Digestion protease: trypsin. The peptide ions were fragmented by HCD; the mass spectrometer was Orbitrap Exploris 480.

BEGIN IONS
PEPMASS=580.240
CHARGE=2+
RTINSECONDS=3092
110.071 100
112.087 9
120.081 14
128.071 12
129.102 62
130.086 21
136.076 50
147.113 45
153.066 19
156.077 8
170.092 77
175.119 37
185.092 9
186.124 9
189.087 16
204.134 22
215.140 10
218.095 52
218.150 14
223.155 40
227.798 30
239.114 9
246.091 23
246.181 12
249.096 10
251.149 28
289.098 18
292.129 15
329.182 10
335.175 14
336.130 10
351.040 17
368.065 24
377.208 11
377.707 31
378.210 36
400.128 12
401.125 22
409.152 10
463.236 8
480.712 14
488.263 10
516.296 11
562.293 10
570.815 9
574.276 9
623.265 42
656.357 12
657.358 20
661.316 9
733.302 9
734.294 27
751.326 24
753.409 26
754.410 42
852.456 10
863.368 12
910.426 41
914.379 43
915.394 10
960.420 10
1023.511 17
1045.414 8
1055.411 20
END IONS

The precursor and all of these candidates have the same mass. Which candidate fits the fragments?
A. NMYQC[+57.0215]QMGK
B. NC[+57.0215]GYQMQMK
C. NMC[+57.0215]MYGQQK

NMYQC[+57.0215]QMGK, labeled A.

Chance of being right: 99%
Peak assignments: 129.102 is y1-H2O | 130.086 is y1-NH3 | 136.076 is imm Y | 147.113 is y1 | 186.124 is y2-H2O | 204.134 is y2 | 218.095 is a2 | 246.091 is b2 | 335.175 is y3 | 409.152 is b3 | 463.236 is y4 | 623.265 is y5 | 734.294 is y6-NH3 | 751.326 is y6 | 914.379 is y7 | 1045.414 is y8